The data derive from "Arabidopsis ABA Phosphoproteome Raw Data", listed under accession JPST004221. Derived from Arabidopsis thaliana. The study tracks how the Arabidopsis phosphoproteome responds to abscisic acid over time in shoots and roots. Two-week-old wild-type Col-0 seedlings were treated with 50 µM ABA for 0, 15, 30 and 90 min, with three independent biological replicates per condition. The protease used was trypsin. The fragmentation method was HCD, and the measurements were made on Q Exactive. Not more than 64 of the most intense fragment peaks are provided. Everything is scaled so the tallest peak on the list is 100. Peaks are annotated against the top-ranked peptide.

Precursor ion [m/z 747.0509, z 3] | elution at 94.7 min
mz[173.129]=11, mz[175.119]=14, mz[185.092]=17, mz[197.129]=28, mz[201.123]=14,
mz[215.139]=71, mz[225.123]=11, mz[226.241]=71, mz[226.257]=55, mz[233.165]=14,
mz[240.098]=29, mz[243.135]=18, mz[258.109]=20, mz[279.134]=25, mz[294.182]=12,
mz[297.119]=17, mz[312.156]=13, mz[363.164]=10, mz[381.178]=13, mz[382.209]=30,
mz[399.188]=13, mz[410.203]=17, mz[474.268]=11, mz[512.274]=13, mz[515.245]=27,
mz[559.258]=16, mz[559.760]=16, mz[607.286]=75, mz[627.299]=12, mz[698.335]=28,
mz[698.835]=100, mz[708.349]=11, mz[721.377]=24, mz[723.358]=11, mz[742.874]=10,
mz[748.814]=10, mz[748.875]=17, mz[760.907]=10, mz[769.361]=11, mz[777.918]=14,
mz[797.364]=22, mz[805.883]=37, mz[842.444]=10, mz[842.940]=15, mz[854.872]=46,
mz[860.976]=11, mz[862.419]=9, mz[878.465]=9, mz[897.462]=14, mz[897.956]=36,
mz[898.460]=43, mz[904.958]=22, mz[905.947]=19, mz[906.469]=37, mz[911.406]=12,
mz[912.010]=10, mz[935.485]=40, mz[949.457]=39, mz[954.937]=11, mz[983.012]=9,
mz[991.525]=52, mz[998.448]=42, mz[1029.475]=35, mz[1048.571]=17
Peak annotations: y2 at 294.182; y7 at 878.465; y8 at 935.485; y9 at 1048.571; y12^2 at 721.377; y13^2 at 777.918; y14^2 at 842.444; y15^2 at 906.469; y17^2 at 991.525; b2 at 258.109; y15-H2O^2 at 897.462; y15-NH3^2 at 897.956; y17-NH3^2 at 983.012; b2-H2O at 240.098; b3-H2O at 297.119; b4-H2O at 410.203; y14^2 isotope at 842.940; y15-NH3^2 isotope at 898.460
Call: EQGIQEIHQQIGEVNEIFK
Probability: 99%
Also possible: none found
Elemental formula: C98H155N27O33
Precursor mass error: +1.3 ppm
Bonds covered: 9 of 18
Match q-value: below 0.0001